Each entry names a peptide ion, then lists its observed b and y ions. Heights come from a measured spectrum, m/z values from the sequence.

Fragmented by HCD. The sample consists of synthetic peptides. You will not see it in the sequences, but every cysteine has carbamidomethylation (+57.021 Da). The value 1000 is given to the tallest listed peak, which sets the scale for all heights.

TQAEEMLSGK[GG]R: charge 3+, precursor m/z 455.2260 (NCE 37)
934.477:50 = y7
805.435:70 = y6
690.276:10 = b6
674.394:290 = y5
561.310:1000 = y4
559.236:80 = b5
474.278:240 = y3
430.193:100 = b4
417.257:80 = y2
301.151:220 = b3
230.114:260 = b2
209.132:20 = y2 2+
175.119:150 = y1

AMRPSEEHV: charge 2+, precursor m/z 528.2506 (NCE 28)
938.415:80 = b8
853.416:20 = y7
801.356:920 = b7
697.315:100 = y6
672.313:210 = b6
543.271:10 = b5
492.732:20 = y8 2+
469.711:1000 = b8 2+
401.182:20 = b7 2+
384.188:90 = y3
359.186:90 = b3
255.145:240 = y2
203.085:20 = b2
118.086:20 = y1

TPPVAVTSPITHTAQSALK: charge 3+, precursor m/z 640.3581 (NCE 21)
1166.653:10 = y11
860.983:1000 = y17 2+
855.468:20 = y8
812.457:60 = y16 2+
762.923:180 = y15 2+
727.404:110 = y14 2+
718.409:30 = y7
677.870:80 = y13 2+
627.346:40 = y12 2+
601.332:10 = b12 2+
583.830:30 = y11 2+
565.334:30 = b6
478.762:20 = y9 2+
466.266:40 = b5
428.238:10 = y8 2+
395.229:40 = b4
296.160:20 = b3
199.108:270 = b2

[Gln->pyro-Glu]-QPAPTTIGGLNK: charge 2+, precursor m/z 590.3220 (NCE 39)
971.552:30 = y10
900.515:100 = y9
803.462:340 = y8
702.414:480 = y7
601.367:360 = y6
488.283:1000 = y5
478.230:70 = b5
450.761:110 = y9 2+
431.261:210 = y4
377.182:50 = b4
374.240:110 = y3
301.187:10 = y6 2+
280.129:20 = b3
261.156:670 = y2
209.092:280 = b2
147.113:370 = y1

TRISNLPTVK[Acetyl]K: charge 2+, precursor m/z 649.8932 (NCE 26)
1152.674:620 = b10
1041.630:90 = y9
982.568:980 = b9
928.546:30 = y8
883.500:290 = b8
841.514:20 = y7
782.452:30 = b7
727.471:20 = y6
685.399:710 = b6
614.387:540 = y5
599.369:20 = y10 2+
576.840:170 = b10 2+
572.315:90 = b5
517.334:50 = y4
442.253:30 = b8 2+
416.287:170 = y3
371.240:10 = b3
317.218:1000 = y2
258.156:30 = b2
147.113:330 = y1

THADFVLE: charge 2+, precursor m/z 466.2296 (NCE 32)
784.399:70 = b7
671.315:760 = b6
572.246:930 = b5
425.178:460 = b4
310.151:150 = b3
261.145:420 = y2
239.114:410 = b2
148.060:1000 = y1

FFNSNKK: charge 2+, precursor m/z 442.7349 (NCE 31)
737.394:490 = y6
590.326:1000 = y5
476.283:200 = y4
409.187:40 = b3
389.251:70 = y3
369.201:180 = y6 2+
295.666:20 = y5 2+
295.144:140 = b2
275.208:100 = y2
147.113:170 = y1

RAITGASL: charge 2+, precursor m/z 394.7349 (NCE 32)
657.368:560 = b7
570.336:1000 = b6
499.299:890 = b5
442.277:130 = b4
341.230:110 = b3
329.188:40 = b7 2+
228.146:50 = b2
219.134:650 = y2
132.102:820 = y1

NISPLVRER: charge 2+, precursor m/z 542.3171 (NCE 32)
909.515:320 = b8
856.500:1000 = y7
780.473:60 = b7
769.468:900 = y6
672.415:40 = y5
559.331:50 = y4
525.303:120 = b5
485.296:240 = y8 2+
460.263:60 = y3
428.754:930 = y7 2+
385.238:680 = y6 2+
315.166:270 = b3
304.162:120 = y2
228.134:920 = b2
175.119:700 = y1

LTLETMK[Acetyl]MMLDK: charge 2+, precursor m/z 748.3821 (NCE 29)
1382.673:120 = y11
1281.625:580 = y10
1168.541:660 = y9
1039.498:1000 = y8
938.451:380 = y7
807.410:350 = y6
641.316:130 = y10 2+
637.305:250 = y5
506.264:160 = y4
457.266:50 = b4
375.224:180 = y3
262.140:210 = y2
215.139:450 = b2
147.113:100 = y1

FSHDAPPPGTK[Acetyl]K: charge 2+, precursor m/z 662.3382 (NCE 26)
1177.564:40 = b11
952.510:210 = y9
837.483:300 = y8
766.446:1000 = y7
669.393:150 = y6
655.283:40 = b6
588.804:120 = y11 2+
572.340:70 = y5
558.231:590 = b5
545.288:680 = y10 2+
487.194:260 = b4
372.167:100 = b3
317.218:30 = y2

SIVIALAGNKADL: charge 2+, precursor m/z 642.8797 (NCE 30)
1153.658:120 = b12
1084.636:110 = y11
1038.631:80 = b11
985.568:210 = y10
872.484:430 = y9
801.446:300 = y8
688.362:400 = y7
617.325:460 = y6
560.304:70 = y5
493.287:120 = y10 2+
484.313:250 = b5
446.261:100 = y4
413.276:170 = b4
300.192:680 = b3
247.129:160 = y2
201.123:1000 = b2
132.102:450 = y1